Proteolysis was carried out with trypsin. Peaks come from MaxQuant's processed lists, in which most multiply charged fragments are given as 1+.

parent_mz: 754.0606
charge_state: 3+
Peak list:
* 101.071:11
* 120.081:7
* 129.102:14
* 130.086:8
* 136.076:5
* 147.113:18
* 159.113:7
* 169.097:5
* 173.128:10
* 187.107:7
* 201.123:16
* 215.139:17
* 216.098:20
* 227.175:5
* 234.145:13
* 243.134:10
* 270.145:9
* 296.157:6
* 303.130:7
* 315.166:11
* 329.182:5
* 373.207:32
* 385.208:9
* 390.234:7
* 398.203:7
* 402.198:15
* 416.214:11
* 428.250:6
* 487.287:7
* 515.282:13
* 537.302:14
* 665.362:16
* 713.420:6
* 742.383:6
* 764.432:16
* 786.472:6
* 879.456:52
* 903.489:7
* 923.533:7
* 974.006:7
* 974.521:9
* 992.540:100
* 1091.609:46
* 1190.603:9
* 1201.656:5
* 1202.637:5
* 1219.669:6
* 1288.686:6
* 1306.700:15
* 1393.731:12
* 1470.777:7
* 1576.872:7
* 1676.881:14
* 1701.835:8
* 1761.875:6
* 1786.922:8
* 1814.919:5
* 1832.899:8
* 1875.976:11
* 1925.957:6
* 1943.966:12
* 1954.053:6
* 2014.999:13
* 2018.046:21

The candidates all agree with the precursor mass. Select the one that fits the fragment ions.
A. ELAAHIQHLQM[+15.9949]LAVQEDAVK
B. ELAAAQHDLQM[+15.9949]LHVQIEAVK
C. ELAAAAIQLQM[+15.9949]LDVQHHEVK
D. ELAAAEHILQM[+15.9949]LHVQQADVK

The answer is B.

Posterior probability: 99%
What each peak is:
m/z 101.071: imm Q
m/z 129.102: y1-H2O
m/z 130.086: y1-NH3
m/z 147.113: y1
m/z 159.113: y3^2+
m/z 215.139: a2
m/z 243.134: b2
m/z 296.157: b3-H2O
m/z 385.208: b4
m/z 428.250: y4-H2O
m/z 786.472: y7
m/z 923.533: y8
m/z 974.006: y17^2+
m/z 1676.881: y14
m/z 1701.835: b15
m/z 1786.922: y15-H2O
m/z 1814.919: b16
m/z 1875.976: y16
m/z 1925.957: b17-H2O
m/z 1943.966: b17
m/z 1954.053: y18-CH4SO
m/z 2014.999: b18
m/z 2018.046: y18